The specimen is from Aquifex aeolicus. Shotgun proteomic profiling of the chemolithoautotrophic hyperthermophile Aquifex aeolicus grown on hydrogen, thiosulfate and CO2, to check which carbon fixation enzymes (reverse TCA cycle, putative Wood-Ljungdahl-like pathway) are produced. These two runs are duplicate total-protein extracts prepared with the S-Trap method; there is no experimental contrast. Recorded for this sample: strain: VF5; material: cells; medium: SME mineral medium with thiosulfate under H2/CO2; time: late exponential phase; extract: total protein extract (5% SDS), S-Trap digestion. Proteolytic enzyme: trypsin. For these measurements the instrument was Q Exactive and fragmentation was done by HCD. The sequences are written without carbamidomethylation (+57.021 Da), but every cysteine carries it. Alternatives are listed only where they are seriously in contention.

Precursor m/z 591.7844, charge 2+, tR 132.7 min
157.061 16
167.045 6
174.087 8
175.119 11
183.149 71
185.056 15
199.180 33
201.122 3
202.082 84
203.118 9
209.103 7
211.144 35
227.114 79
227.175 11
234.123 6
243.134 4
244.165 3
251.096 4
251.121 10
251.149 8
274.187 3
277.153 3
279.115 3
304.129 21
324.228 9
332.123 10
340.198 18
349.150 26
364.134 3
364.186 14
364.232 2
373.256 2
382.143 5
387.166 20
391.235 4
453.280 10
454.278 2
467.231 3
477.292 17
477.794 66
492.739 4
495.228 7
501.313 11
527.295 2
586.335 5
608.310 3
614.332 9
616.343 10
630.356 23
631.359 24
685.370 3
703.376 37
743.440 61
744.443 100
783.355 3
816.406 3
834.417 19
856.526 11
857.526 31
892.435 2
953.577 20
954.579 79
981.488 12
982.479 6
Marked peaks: y2 = 227.11, y3 = 340.20, y4 = 453.28, y5 = 616.34, y6 = 703.38, y7 = 834.42, y8 = 981.49, b2 = 202.08, b3 = 349.15, y2-H2O = 209.10, y6-H2O = 685.37, y7-H2O = 816.41, b2-NH3 = 185.06, b3-NH3 = 332.12, a2 = 174.09, int(MSY-H2O) = 364.13, int(SYL) = 364.19, int(LIH) = 364.23, int(MSY) = 382.14, int(MSYL) = 495.23, int(YLIH) = 527.30
Top hit: SNFMSYLIHA
Chance of being right: 99%
Other candidates: -
PTMs: none; Error: +0.3 ppm; Bonds covered: 7 of 9; Source protein: Ferredoxin oxidoreductase alpha subunit (forA2, O67229); Position in protein: 234-243; Observed mass: 1181.554 Da; Cleavage: one end was not made by the enzyme; Stretches of unproven order: S1-N2, H9-A10